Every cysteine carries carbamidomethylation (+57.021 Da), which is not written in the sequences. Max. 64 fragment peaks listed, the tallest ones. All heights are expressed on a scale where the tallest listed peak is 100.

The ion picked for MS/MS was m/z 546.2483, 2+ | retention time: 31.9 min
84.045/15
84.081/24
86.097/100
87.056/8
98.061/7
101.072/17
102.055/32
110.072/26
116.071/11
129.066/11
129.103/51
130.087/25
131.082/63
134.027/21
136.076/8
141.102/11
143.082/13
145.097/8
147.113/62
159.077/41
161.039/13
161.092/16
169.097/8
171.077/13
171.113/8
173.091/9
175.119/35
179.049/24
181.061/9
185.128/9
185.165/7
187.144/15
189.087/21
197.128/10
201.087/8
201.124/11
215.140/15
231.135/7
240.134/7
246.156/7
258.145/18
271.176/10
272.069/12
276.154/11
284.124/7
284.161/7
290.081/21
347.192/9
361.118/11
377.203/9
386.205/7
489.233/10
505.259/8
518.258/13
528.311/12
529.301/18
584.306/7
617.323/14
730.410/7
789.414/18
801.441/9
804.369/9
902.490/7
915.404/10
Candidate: SAEVDDGAAEK
Confidence in the match: confident, 99%
Could also be: -
Elemental formula: C43H70N12O21; Calculated mass: 1090.4778 Da; Explained intensity: 35%; Cleavages seen: 5 of 10; Protein match: HEAT repeat-containing protein 5A (HEATR5A, Q86XA9); Residues: 1647-1657; Taxon: Homo sapiens; Neutral mass: 1090.482 Da; Residues the ladder does not order: S1-A2, V4-A8
Fragment annotation:
y1 147.113
y2 276.154
y3 347.192
y8 804.369
b2 159.077
y1-H2O 129.103
y1-NH3 130.087
y2-H2O 258.145
y9-H2O 915.404
a2 131.082
imm E-H2O 84.045
imm K-NH3 84.081
imm E 102.055

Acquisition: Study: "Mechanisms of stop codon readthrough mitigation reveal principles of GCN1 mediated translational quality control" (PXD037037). The study's record names Caenorhabditis elegans and Homo sapiens. Cleavage enzyme: trypsin. The spectra come from Q Exactive HF, and fragmentation was by HCD.